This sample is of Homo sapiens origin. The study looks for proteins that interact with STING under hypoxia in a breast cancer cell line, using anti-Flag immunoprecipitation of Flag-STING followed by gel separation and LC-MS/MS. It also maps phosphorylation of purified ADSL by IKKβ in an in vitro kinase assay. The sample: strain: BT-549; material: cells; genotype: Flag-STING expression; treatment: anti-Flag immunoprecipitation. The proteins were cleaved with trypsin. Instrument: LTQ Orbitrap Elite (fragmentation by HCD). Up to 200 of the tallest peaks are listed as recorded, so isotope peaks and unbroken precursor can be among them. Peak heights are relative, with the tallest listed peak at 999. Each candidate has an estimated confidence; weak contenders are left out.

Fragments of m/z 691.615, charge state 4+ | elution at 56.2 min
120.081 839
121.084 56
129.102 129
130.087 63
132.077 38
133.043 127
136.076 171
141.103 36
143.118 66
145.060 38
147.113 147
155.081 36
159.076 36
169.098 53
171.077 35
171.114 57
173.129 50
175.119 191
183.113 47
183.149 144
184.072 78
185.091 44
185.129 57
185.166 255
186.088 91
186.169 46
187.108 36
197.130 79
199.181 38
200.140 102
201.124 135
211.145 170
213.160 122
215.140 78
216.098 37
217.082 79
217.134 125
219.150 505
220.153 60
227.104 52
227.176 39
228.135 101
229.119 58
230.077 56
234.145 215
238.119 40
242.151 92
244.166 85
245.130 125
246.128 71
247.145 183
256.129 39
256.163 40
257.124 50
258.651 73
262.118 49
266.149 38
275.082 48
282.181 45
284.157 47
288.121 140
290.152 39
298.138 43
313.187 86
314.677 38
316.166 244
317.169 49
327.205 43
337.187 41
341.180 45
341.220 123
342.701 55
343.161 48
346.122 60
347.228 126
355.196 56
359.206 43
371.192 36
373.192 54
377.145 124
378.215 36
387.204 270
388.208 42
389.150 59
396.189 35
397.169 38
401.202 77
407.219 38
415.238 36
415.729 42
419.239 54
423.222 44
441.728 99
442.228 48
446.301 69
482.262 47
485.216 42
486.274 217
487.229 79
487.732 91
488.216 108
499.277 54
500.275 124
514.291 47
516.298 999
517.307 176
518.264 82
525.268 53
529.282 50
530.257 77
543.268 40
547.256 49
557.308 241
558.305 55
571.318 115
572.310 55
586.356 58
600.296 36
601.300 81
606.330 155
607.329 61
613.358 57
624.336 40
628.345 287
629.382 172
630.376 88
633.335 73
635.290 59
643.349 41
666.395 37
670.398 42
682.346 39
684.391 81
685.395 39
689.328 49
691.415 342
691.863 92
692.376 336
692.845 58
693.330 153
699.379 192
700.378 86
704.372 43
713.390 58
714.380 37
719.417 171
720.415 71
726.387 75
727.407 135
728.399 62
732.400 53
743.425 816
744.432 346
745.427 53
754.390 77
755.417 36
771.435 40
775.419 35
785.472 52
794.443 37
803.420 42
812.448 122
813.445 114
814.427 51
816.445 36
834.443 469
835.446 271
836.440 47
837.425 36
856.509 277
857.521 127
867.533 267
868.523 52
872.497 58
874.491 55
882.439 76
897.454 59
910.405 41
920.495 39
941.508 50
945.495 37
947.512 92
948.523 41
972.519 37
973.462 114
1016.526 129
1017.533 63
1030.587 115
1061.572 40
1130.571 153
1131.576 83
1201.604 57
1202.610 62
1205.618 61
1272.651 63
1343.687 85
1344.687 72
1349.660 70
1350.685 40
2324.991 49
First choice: LVSEAIAAGIFNDLGSGSNIDLC(cam)VISK, 99%
PTMs: carbamidomethylation on C23
Chemical formula: C120H199N31O41S
Bonds covered: 17 of 26
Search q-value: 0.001
From protein: Proteasome subunit beta type-7 (PSMB7, Q99436)
Protein's organism: Homo sapiens
Matched peaks: {"147.113": "y1", "234.145": "y2", "347.228": "y3", "446.301": "y4", "606.330": "y5", "719.417": "y6", "834.443": "y7", "947.512": "y8", "1061.572": "y9", "1205.618": "y11", "1349.660": "y13", "213.160": "b2", "500.275": "b5", "613.358": "b6", "684.391": "b7", "755.417": "b8", "812.448": "b9", "129.102": "y1-H2O", "130.087": "y1-NH3", "215.140": "y4-NH3 2+", "816.445": "y7-H2O", "1130.571": "y10-H2O", "837.425": "y16-H2O 2+", "282.181": "b3-H2O", "482.262": "b5-H2O", "666.395": "b7-H2O", "794.443": "b9-H2O", "185.166": "a2", "242.151": "internal-AGI", "288.121": "internal-SEA", "313.187": "internal-IAAG", "327.205": "internal-AIAA", "343.161": "internal-NDL", "373.192": "internal-LC(cam)V", "377.145": "internal-FND", "389.150": "internal-DLC(cam)", "401.202": "internal-SEAI", "486.274": "internal-LC(cam)VI", "488.216": "internal-DLC(cam)V", "120.081": "imm F", "133.043": "imm C(cam)", "121.084": "imm F isotope", "186.169": "a2 isotope", "607.329": "y5 isotope", "685.395": "b7 isotope", "720.415": "y6 isotope", "813.445": "b9 isotope", "835.446": "y7 isotope", "948.523": "y8 isotope", "1131.576": "y10-H2O isotope"}